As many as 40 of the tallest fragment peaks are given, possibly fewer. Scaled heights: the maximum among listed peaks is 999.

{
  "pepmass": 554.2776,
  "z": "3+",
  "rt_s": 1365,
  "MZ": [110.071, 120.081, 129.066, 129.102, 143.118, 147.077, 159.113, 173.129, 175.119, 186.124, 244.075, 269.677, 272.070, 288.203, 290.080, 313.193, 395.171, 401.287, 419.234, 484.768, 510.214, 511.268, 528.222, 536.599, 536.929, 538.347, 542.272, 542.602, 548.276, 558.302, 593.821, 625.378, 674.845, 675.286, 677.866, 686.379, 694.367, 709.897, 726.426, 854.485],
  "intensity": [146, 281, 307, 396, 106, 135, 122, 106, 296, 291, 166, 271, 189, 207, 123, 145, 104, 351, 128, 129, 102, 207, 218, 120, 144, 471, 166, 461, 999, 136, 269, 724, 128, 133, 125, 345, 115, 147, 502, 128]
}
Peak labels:
110.07 → imm. H
120.08 → imm. F
175.12 → y1
186.12 → internal GK
269.68 → y4²⁺
272.07 → b2-H2O
288.20 → y2
290.08 → b2
313.19 → y5²⁺
395.17 → b7-H2O²⁺
401.29 → y3
419.23 → y7-NH3²⁺
484.77 → y8²⁺
510.21 → b9-NH3²⁺
511.27 → y13³⁺
528.22 → b5-H2O
538.35 → y4
548.28 → precursor-H2O³⁺
558.30 → y9²⁺
593.82 → y10²⁺
625.38 → y5
675.29 → b6-H2O
677.87 → y12-NH3²⁺
686.38 → y12²⁺
726.43 → y6
854.49 → y7
Suggested sequence: EC[+57.0215]GKAFNQTSHLIR (99%)
PTMs: carbamidomethylation on C2 | Formula: C70H113N23O22S | Calculated monoisotopic mass: 1659.8151 Da | Matched intensity: 73% | Cleavages seen: 12 of 13

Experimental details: Recorded for this sample: run type: standard. How were the ions fragmented? By HCD. No biological sample was used; the peptides were synthesised.